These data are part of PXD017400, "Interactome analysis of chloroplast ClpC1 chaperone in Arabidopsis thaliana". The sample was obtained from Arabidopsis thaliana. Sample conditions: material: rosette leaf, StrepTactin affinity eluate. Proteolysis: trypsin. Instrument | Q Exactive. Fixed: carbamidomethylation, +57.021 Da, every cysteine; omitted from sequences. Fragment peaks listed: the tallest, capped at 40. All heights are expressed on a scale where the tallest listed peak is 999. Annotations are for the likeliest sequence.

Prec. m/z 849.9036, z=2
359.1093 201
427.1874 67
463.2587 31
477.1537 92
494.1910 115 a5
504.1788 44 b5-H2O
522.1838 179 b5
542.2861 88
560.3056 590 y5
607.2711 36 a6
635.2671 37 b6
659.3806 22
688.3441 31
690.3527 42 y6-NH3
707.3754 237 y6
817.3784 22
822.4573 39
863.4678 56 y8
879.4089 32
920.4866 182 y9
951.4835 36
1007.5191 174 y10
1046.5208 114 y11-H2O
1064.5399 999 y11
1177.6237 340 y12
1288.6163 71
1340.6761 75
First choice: DGADYIGSGGVFPTNTK
Probability correct: 0.99
Runners-up: n/a
Modified residues: none; Calculated monoisotopic mass: 1697.7897 Da; Error: +1.7 ppm; Share of listed intensity explained: 80%; Residues the ladder does not order: D1-Y5, G10-V11, P13-K17